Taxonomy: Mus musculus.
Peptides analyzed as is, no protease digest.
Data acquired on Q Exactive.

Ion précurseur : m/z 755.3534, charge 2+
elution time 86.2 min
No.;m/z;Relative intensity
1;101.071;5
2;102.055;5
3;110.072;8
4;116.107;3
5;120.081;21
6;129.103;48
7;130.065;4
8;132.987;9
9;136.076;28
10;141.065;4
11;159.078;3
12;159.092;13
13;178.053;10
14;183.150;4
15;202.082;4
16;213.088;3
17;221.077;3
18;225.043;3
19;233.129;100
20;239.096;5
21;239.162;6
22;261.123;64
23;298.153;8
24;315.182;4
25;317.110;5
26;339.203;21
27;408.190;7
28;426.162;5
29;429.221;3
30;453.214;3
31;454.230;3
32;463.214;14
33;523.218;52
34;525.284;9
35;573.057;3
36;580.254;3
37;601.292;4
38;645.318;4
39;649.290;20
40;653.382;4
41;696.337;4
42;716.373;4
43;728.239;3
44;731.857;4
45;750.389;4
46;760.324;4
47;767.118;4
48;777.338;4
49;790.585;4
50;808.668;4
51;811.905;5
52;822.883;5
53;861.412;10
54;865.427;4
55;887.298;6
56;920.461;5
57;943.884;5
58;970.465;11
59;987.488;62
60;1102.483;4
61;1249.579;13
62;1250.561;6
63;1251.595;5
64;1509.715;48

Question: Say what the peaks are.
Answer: 221.077 y2 +SD; 463.214 y4 +KN; 649.290 y5 +W; 987.488 y8 +PLQ; 1249.579 y10 +FD; 261.123 b2 +PY; 408.190 b3 +F; 523.218 b4 +D; 861.412 b7 +PLQ; 645.318 b10++ +WKN; 317.110 y3-H2O; 760.324 y6-NH3; 970.465 y8-NH3; 233.129 a2; 202.082 int NS; 213.088 int DP; 315.182 int WK; 339.203 int PLQ; 426.162 int YFD; 429.221 int WKN; 454.230 int DPLQ; 525.284 int PLQW; 101.071 imm. Q; 120.081 imm. F; 136.076 imm. Y; 159.092 imm. W

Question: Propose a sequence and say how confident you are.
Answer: PYFDPLQWKNSD, probability 99%

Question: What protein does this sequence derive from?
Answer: Secretogranin-1 (Chgb, P16014), residues 522 to 533.

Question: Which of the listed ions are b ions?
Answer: b2, b3, b4, b7 and b10.

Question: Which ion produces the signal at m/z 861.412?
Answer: The annotation at m/z 861.412 is b7, which stands for the first 7 residues (PYFDPLQ), charge 1+.